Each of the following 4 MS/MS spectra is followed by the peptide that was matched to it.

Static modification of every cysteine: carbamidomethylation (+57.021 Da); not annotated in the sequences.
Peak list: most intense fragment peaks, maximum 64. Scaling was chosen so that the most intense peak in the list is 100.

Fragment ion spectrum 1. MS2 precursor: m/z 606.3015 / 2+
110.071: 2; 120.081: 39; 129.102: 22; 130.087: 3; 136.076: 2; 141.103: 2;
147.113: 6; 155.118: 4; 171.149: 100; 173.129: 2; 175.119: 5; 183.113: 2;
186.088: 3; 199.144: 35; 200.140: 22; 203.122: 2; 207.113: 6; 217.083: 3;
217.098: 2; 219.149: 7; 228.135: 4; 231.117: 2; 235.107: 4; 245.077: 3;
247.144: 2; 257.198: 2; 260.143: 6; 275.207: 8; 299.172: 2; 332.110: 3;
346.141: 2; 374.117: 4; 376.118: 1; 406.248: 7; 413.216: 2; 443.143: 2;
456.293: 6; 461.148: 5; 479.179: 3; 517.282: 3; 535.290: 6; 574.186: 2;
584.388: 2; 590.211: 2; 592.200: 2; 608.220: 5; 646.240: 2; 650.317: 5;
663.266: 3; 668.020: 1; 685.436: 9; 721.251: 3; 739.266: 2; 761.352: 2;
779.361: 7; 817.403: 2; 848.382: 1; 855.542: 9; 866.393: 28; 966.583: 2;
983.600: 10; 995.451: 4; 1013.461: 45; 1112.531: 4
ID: VVFSEDEMKK [high]
Observed mass: 1210.588 Da
Marked peaks: [(147.113, "y1"), (275.207, "y2"), (406.248, "y3"), (535.290, "y4"), (650.317, "y5"), (779.361, "y6"), (866.393, "y7"), (1013.461, "y8"), (1112.531, "y9"), (199.144, "b2"), (129.102, "y1-H2O"), (130.087, "y1-NH3"), (257.198, "y2-H2O"), (517.282, "y4-H2O"), (761.352, "y6-H2O"), (848.382, "y7-H2O"), (995.451, "y8-H2O"), (171.149, "a2"), (207.113, "internal-FS-CO"), (217.083, "internal-SE"), (217.098, "internal-FS-H2O"), (219.149, "internal-VF-CO"), (235.107, "internal-FS"), (245.077, "internal-ED"), (247.144, "internal-VF"), (260.143, "internal-MK"), (332.110, "internal-SED"), (374.117, "internal-EDE"), (376.118, "internal-DEM"), (461.148, "internal-SEDE"), (479.179, "internal-FSED"), (120.081, "F immonium")]

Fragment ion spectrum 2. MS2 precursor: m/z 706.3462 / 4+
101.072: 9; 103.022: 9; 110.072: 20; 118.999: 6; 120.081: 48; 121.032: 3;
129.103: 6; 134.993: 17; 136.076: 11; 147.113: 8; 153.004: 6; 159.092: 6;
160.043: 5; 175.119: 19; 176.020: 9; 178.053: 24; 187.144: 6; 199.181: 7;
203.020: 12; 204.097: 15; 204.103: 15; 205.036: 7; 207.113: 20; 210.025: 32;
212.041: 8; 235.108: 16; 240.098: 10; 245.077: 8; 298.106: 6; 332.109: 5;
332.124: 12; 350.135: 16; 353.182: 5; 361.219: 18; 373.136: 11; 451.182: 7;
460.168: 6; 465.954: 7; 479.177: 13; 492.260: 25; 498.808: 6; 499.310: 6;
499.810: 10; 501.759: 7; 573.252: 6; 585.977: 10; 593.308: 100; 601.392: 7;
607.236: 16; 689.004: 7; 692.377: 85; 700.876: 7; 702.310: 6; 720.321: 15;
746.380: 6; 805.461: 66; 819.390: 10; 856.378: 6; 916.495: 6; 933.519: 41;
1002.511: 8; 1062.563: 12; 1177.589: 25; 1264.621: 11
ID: PHHAAGGLHFDDRFSDEQLVTMSVR [fairly high]
Observed mass: 2821.356 Da
Marked peaks: [(175.119, "y1"), (361.219, "y3"), (492.260, "y4"), (593.308, "y5"), (692.377, "y6"), (805.461, "y7"), (933.519, "y8"), (1062.563, "y9"), (1177.589, "y10"), (1264.621, "y11"), (916.495, "y8-NH3"), (207.113, "internal-FS-CO"), (235.108, "internal-FS"), (245.077, "internal-DE"), (332.109, "internal-SDE"), (332.124, "internal-FSD-H2O"), (350.135, "internal-FSD"), (373.136, "internal-DEQ"), (460.168, "internal-SDEQ"), (479.177, "internal-FSDE"), (101.072, "Q immonium"), (110.072, "H immonium"), (120.081, "F immonium")]

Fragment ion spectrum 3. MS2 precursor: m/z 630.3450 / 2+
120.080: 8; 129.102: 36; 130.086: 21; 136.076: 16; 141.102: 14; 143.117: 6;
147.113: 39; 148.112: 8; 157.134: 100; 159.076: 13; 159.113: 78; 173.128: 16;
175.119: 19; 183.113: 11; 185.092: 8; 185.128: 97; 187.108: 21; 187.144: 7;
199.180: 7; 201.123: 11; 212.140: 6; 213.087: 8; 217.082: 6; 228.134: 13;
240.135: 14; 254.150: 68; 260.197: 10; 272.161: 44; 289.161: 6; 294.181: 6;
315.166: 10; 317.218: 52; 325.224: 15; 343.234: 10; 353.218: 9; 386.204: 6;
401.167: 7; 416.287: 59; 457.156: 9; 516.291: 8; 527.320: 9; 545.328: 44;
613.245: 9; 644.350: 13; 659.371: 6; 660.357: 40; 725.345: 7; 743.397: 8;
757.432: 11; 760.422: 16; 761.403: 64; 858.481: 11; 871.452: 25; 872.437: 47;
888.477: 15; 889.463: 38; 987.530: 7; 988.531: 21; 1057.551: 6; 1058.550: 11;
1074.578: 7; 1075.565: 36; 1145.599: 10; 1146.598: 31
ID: IASVQTN(deam)EVGLK [high]
Observed mass: 1258.675 Da
Marked peaks: [(147.113, "y1"), (260.197, "y2"), (317.218, "y3"), (416.287, "y4"), (545.328, "y5"), (660.357, "y6"), (761.403, "y7"), (889.463, "y8"), (988.531, "y9"), (1075.565, "y10"), (1146.598, "y11"), (185.128, "b2"), (272.161, "b3"), (129.102, "y1-H2O"), (130.086, "y1-NH3"), (527.320, "y5-H2O"), (743.397, "y7-H2O"), (871.452, "y8-H2O"), (872.437, "y8-NH3"), (1057.551, "y10-H2O"), (254.150, "b3-H2O"), (353.218, "b4-H2O"), (157.134, "a2"), (159.076, "internal-AS"), (159.113, "internal-SV-CO"), (187.108, "internal-SV"), (217.082, "internal-TN(deam)"), (228.134, "internal-VQ"), (315.166, "internal-SVQ"), (386.204, "internal-ASVQ"), (401.167, "internal-N(deam)EVG")]

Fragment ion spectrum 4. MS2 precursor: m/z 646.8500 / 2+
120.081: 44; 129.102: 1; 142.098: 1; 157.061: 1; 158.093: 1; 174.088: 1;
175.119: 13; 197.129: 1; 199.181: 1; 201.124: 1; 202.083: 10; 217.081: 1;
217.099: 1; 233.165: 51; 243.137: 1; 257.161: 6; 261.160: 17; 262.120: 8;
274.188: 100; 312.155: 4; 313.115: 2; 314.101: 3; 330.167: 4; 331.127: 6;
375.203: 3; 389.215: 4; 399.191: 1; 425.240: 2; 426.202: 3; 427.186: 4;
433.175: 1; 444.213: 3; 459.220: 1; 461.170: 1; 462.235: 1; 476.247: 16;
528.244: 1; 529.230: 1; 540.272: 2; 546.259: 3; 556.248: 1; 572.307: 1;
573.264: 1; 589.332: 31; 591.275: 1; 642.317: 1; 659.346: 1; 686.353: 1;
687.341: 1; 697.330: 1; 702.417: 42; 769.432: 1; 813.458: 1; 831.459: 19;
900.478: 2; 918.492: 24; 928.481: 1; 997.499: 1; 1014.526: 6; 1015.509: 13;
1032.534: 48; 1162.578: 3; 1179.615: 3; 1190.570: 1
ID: LFNSELLSDVR [high]
Observed mass: 1291.685 Da
Marked peaks: [(175.119, "y1"), (274.188, "y2"), (389.215, "y3"), (476.247, "y4"), (589.332, "y5"), (702.417, "y6"), (831.459, "y7"), (918.492, "y8"), (1032.534, "y9"), (261.160, "b2"), (375.203, "b3"), (462.235, "b4"), (591.275, "b5"), (158.093, "y1-NH3"), (257.161, "y2-NH3"), (459.220, "y4-NH3"), (572.307, "y5-NH3"), (900.478, "y8-H2O"), (1014.526, "y9-H2O"), (1015.509, "y9-NH3"), (1162.578, "y10-NH3"), (573.264, "b5-H2O"), (686.353, "b6-H2O"), (687.341, "b6-NH3"), (233.165, "a2"), (174.088, "internal-NS-CO"), (201.124, "internal-LS"), (202.083, "internal-NS"), (217.081, "internal-SE"), (243.137, "internal-EL"), (262.120, "internal-FN"), (312.155, "internal-SEL-H2O"), (313.115, "internal-NSE-H2O"), (330.167, "internal-SEL"), (331.127, "internal-NSE"), (444.213, "internal-NSEL"), (120.081, "F immonium")]

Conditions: Taxonomy: Homo sapiens. Peptide fragmentation: HCD.